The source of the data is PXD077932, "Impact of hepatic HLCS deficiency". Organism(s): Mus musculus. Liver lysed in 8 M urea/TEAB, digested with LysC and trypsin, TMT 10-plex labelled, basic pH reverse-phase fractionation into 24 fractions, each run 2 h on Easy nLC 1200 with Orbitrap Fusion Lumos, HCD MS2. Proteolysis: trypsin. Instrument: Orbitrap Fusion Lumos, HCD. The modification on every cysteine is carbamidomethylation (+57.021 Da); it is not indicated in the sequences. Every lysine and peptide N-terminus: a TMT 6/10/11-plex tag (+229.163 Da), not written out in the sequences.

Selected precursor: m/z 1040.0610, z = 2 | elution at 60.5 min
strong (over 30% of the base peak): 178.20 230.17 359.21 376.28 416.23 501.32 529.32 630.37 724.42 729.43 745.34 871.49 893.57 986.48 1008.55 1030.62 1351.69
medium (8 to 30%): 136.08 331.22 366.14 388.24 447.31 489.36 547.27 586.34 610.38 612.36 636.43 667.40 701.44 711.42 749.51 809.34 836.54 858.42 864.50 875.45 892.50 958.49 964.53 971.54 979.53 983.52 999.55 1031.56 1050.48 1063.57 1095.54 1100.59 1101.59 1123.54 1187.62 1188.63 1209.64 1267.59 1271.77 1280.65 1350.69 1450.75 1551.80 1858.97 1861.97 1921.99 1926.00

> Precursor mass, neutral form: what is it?
2078.107 Da = 2 × (m/z − 1.00728).

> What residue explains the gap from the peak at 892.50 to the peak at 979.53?
With a residue mass of 87.03, serine (S) matches the gap of 87.03.

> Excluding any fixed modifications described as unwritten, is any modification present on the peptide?
No, none to report.

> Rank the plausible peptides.
EGITVYSTQFGGYAK (prob. 0.99)

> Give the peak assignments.
| m/z | ion |
|---|---|
| 136.08 | Imm-Y |
| 230.17 | whole tag |
| 331.22 | a1 |
| 359.21 | b1 |
| 376.28 | y1 |
| 388.24 | a2 |
| 416.23 | b2 |
| 447.31 | y2 |
| 501.32 | a3 |
| 529.32 | b3 |
| 610.38 | y3 |
| 612.36 | b4-H2O |
| 630.37 | b4 |
| 667.40 | y4 |
| 701.44 | a5 |
| 711.42 | b5-H2O |
| 724.42 | y5 |
| 729.43 | b5 |
| 864.50 | a6 |
| 871.49 | y6 |
| 892.50 | b6 |
| 979.53 | b7 |
| 999.55 | y7 |
| 1031.56 | parent-NH3^2+ |
| 1100.59 | y8 |
| 1187.62 | y9 |
| 1188.63 | y9 isotope |
| 1350.69 | y10 |
Another precursor seems to contribute: GEMM(+15.99)DLQHGSLFLK, charge 2, m/z 1040.55; its peaks: y2 489.36, b3 547.27, y3 636.43, y4 749.51, b5 809.34, y5 836.54, y6 893.57, y7 1030.62, b7 1050.48, y9 1271.77